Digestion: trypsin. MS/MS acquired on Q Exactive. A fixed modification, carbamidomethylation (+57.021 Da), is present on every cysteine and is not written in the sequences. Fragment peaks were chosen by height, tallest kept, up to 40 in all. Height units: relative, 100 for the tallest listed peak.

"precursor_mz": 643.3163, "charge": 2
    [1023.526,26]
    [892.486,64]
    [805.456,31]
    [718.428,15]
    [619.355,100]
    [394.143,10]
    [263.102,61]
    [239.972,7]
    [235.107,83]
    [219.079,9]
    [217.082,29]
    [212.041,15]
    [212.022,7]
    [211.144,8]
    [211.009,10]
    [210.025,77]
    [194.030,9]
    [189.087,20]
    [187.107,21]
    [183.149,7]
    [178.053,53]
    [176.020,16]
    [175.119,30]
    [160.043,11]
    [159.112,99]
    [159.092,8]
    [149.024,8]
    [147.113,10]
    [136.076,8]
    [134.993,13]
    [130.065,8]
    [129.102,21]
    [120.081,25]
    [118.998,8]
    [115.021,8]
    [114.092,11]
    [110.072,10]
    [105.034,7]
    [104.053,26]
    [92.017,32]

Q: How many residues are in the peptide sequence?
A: The peptide is 11 residues long.

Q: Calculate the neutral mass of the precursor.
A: From (m/z − 1.00728) × 2 we get 1284.618 Da.

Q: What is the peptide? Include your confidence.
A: DFMSSVPTFVR (confidence 99%)

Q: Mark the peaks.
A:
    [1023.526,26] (y(9))
    [892.486,64] (y(8))
    [805.456,31] (y(7))
    [718.428,15] (y(6))
    [619.355,100] (y(5))
    [394.143,10] (b(3))
    [263.102,61] (b(2))
    [239.972,7] (n/a)
    [235.107,83] (a(2))
    [219.079,9] (internal-MS)
    [217.082,29] (n/a)
    [212.041,15] (n/a)
    [212.022,7] (n/a)
    [211.144,8] (n/a)
    [211.009,10] (n/a)
    [210.025,77] (n/a)
    [194.030,9] (n/a)
    [189.087,20] (n/a)
    [187.107,21] (internal-SV)
    [183.149,7] (n/a)
    [178.053,53] (n/a)
    [176.020,16] (n/a)
    [175.119,30] (y(1))
    [160.043,11] (n/a)
    [159.112,99] (internal-SV-CO)
    [159.092,8] (n/a)
    [149.024,8] (n/a)
    [147.113,10] (n/a)
    [136.076,8] (n/a)
    [134.993,13] (n/a)
    [130.065,8] (n/a)
    [129.102,21] (n/a)
    [120.081,25] (imm F)
    [118.998,8] (n/a)
    [115.021,8] (n/a)
    [114.092,11] (n/a)
    [110.072,10] (n/a)
    [105.034,7] (n/a)
    [104.053,26] (imm M)
    [92.017,32] (n/a)

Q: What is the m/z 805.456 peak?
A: m/z 805.456 is identified as y(7), representing the last 7 residues (SVPTFVR), charge 1+.

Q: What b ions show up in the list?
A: b2 and b3.